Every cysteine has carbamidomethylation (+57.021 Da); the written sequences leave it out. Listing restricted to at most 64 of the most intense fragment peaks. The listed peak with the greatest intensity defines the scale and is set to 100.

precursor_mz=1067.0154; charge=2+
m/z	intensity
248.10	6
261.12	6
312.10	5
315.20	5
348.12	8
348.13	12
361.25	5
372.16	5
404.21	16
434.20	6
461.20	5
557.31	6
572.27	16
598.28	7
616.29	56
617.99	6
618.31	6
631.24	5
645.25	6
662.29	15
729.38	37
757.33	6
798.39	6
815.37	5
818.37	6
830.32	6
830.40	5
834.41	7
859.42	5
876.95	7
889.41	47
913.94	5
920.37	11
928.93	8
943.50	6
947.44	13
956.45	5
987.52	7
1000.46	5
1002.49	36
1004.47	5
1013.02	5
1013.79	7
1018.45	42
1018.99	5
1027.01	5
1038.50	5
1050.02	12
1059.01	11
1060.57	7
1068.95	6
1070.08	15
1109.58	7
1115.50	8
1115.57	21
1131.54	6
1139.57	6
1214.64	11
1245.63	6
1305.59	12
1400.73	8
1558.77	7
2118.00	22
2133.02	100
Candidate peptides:
  AEM(ox)LNSADAVILCLPDDAAK (0.99)
Formula: C89H149N23O33S2 | Calculated monoisotopic mass: 2132.0130 Da | Error: +1.5 ppm | Matched intensity: 57% | Backbone bonds with an ion: 12 of 19 | From protein: N-acetyl-gamma-glutamyl-phosphate reductase (argC, B8H555) | Taxon: Caulobacter vibrioides | Measured neutral mass: 2132.016 Da | Order not shown by the fragments: A1-M3, D8-A9, P15-D16, D17-K20
Peak labels:
2133.02 → parent
616.29 → y6
889.41 → y8
1018.45 → b10
729.38 → y7
1002.49 → y9
1115.57 → y10
404.21 → y4
662.29 → b6
1214.64 → y11
1400.73 → y13
348.12 → b3
598.28 → y6-H2O
1558.77 → y15
645.25 → b6-NH3
1131.54 → b11
830.32 → b8-H2O
461.20 → b4
1000.46 → b10-H2O

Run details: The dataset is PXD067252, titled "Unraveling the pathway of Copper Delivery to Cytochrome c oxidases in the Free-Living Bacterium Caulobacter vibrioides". Organism of origin: Caulobacter vibrioides NA1000. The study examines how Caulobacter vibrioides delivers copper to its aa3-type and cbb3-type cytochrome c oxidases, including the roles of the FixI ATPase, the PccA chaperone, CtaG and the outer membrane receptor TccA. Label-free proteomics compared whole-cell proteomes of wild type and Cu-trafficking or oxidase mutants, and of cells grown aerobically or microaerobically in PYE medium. Experimental condition: strain: NA1000; material: whole cells. Cleavage enzyme: trypsin. The data come from timsTOF Pro.